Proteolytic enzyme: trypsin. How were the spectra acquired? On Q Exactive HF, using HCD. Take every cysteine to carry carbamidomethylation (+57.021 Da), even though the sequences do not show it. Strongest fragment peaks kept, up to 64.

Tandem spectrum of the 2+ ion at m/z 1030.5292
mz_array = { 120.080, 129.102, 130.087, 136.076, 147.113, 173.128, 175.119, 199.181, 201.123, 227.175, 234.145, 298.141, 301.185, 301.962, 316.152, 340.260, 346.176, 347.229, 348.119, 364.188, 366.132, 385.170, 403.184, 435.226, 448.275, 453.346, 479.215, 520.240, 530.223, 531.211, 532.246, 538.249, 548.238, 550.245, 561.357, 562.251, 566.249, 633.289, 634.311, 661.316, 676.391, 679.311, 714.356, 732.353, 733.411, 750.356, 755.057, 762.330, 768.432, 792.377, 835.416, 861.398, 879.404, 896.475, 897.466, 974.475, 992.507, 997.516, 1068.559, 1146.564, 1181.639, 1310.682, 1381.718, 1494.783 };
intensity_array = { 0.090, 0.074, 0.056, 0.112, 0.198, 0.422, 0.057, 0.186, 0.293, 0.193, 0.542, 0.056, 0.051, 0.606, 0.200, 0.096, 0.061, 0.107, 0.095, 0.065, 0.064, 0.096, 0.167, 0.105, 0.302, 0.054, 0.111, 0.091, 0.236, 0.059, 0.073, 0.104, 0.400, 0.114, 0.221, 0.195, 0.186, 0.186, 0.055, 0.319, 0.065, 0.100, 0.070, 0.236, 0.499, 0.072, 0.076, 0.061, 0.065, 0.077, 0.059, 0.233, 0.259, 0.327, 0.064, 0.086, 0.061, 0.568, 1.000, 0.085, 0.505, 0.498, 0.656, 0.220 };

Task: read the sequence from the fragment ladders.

Precursor (2+) at m/z 1030.5292: neutral mass 2059.044 Da.

Reading from the C-terminal end, the y series starts at water plus a proton (19.018):
y1 147.113: +128.095 = K
y2 234.145: +87.032 = S
y3 347.229: +113.084 = L/I
y4 448.275: +101.046 = T
y5 561.357: +113.082 = L/I
y6 676.391: +115.034 = D
y7 733.411: +57.020 = G
y8 896.475: +163.064 = Y
y9 997.516: +101.041 = T
y10 1068.559: +71.043 = A
y11 1181.639: +113.080 = L/I
y12 1310.682: +129.043 = E
y13 1381.718: +71.036 = A
y14 1494.783: +113.065 = L/I
From the last y ion up to MH+: 565.27 = a gap that this step does not resolve

b ladder from the N-terminus, baseline proton = 1.007:
b2 201.123: +200.116 = possibly L/I + S, or T + V (order not shown)
b3 316.152: +115.029 = D
b4 403.184: +87.032 = S
b5 566.249: +163.065 = Y
b7 750.356: +184.107 = possibly A + L/I (order not shown)
b8 879.404: +129.048 = E
b9 992.507: +113.103 = L/I

Reading, N- to C-terminus: [200.116 Da]DSYLAELATYGDLTLSK (unresolved stretches are given as masses). Mass does not tell L from I, so L stands for either.

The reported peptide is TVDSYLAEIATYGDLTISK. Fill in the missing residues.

200.116 Da is TV, whose residues add up to 200.116.
The whole peptide comes to 2059.036 Da, against 2059.044 measured.

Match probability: 0.99
Labelled peaks:
* 129.102 = y1-H2O
* 130.087 = y1-NH3
* 136.076 = Imm-Y
* 147.113 = y1
* 173.128 = a2
* 201.123 = b2
* 234.145 = y2
* 298.141 = b3-H2O
* 316.152 = b3
* 346.176 = internal SYL-H2O
* 347.229 = y3
* 348.119 = internal DSY-H2O
* 364.188 = internal SYL
* 366.132 = internal DSY
* 385.170 = b4-H2O
* 403.184 = b4
* 435.226 = internal SYLA
* 448.275 = y4
* 479.215 = internal DSYL
* 538.249 = a5
* 548.238 = b5-H2O
* 561.357 = y5
* 566.249 = b5
* 661.316 = b6-H2O
* 676.391 = y6
* 732.353 = b7-H2O
* 733.411 = y7
* 750.356 = b7
* 861.398 = b8-H2O
* 879.404 = b8
* 896.475 = y8
* 974.475 = b9-H2O
* 992.507 = b9
* 997.516 = y9
* 1068.559 = y10
* 1146.564 = b11-H2O
* 1181.639 = y11
* 1310.682 = y12
* 1381.718 = y13
* 1494.783 = y14